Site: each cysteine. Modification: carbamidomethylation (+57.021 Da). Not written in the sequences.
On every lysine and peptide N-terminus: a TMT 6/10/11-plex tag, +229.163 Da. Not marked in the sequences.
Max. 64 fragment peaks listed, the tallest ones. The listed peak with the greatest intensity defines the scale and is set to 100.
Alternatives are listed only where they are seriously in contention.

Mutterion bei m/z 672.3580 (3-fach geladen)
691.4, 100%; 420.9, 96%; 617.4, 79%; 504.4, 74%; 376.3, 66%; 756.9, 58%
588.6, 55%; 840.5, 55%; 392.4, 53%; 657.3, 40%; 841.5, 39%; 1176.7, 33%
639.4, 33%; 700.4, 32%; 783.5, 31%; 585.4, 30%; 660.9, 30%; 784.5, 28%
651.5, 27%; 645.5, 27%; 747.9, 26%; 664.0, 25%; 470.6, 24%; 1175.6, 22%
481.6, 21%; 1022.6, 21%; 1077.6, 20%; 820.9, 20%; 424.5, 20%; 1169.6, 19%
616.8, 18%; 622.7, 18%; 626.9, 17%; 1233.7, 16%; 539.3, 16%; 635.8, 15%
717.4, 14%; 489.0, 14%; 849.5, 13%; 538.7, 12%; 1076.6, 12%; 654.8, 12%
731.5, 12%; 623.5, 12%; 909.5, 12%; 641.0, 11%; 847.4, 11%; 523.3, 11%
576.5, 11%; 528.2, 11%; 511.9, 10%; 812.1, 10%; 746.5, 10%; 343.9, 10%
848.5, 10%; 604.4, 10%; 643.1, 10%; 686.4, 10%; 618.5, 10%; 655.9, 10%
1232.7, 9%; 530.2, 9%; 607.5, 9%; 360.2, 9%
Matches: {"ETSGLMLDVGPYM[Oxidation]K": 0.99}
PTMs: oxidation on M13
Elemental formula: C83[13C]8H149N17[15N]2O27S2
Calculated mass: 2014.0521 Da
Error: +0.0 ppm
Intensity explained: 34%
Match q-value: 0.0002
Protein match: Phospholysine phosphohistidine inorganic pyrophosphate phosphatase (LHPP, Q9H008)
Peak assignments: y5^2+ 420.9, y1 376.3, b9^2+ 588.6, y5 840.5, y4^2+ 392.4, y4 783.5, y6^2+ 470.6, b9 1175.6, b7^2+ 481.6, b10^2+ 616.8, b5 717.4, b8^2+ 538.7, b8 1076.6, y2 523.3, y7^2+ 528.2, y3^2+ 343.9, b4 604.4, y3 686.4, b10 1232.7

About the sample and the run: In terms of species, the sample is from Homo sapiens. Experimental condition: run type: fraction series; strain: Jurkat; material: cells; health: T-cell acute lymphoblastic leukemia cell line; time: 4 hours; tmt channels: vehicle (DMSO) x3, ALV1 1 µM, ALV2 1 µM; fraction: 15. Proteins were digested with trypsin. Measured on Orbitrap Fusion Lumos (CID). MS2 resolution: low (0.5 m/z tolerance).